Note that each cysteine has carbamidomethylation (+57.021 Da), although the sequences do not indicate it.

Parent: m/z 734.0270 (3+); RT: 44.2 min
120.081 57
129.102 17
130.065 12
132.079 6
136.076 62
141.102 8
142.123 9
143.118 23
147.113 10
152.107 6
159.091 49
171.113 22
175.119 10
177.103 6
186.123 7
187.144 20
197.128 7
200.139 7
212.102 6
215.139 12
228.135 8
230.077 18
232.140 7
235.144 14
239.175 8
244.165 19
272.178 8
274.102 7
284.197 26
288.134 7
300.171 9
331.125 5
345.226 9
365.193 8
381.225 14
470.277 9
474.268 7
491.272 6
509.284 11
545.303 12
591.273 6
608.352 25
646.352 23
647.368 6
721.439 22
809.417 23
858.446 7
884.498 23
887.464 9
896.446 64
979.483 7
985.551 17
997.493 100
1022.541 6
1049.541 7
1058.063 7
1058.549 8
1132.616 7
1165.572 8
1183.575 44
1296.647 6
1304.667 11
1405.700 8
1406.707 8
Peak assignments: 147.11 y1, 244.17 y2, 381.23 y3, 509.28 y4, 608.35 y5, 721.44 y6, 884.50 y7, 985.55 y8, 1132.62 y9, 1304.67 y11, 1405.70 y12, 215.14 b2, 591.27 b5, 129.10 y1-H2O, 491.27 y4-H2O, 197.13 b2-H2O, 187.14 a2, 274.10 internal-TGD, 331.13 internal-TDN, 365.19 internal-VQH, 120.08 Imm-F, 136.08 Imm-Y, 1406.71 y12 M+1
Potential peptides:
* LTDNFGFTGDFTYIVQHPK 0.99
Mods: none | Precursor mass error: -2.0 ppm | Matched intensity: 37% | Backbone bonds with an ion: 13 of 18 | Observed mass: 2199.059 Da | Stretches of unproven order: L1-T2, D3-F5, G6-F7, G9-D10

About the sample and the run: The proteins were cleaved with trypsin. Fragmentation: HCD; instrument: Q Exactive HF.